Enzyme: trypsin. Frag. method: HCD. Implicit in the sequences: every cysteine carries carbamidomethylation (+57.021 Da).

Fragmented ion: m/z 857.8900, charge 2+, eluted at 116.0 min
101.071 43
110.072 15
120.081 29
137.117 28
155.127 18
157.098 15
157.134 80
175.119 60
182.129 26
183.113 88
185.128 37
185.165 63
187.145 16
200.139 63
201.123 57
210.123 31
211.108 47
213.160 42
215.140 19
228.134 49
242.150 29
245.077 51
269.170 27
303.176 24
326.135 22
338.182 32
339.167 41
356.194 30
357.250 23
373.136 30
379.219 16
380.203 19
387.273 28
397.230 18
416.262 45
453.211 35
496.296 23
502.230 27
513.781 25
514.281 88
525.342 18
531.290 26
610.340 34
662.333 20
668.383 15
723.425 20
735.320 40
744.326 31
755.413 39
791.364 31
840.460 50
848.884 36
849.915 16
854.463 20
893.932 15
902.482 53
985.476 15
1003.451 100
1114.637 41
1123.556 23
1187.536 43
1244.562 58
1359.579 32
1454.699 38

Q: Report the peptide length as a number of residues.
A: Residue count: 15.

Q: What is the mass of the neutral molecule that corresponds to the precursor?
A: That works out to 1713.765 Da: (m/z − 1.00728) × 2.

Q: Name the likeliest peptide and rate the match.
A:
#1 QVQN[Deamidated]GPSPDEMDIQR, 99%

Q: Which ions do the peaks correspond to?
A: a(1) = 101.071, y(1) = 175.119, a(2) = 200.139, b(2)-H2O = 210.123, b(2)-NH3 = 211.108, b(2) = 228.134, int. IQ = 242.150, int. DE = 245.077, y(2) = 303.176, b(3)-H2O = 338.182, b(3)-NH3 = 339.167, b(3) = 356.194, y(3) = 416.262, b(4)-H2O = 453.211, y(8)^2 = 502.230, y(4) = 531.290, y(5) = 662.333, y(13)-H2O^2 = 735.320, y(13)^2 = 744.326, y(6) = 791.364, parent-H2O^2 = 848.884, y(8) = 1003.451, y(10) = 1187.536, y(11) = 1244.562, y(12) = 1359.579

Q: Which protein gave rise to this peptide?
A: Ena/VASP-like protein (EVL, Q9UI08), residues 124 to 138.

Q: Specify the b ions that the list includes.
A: b2 and b3.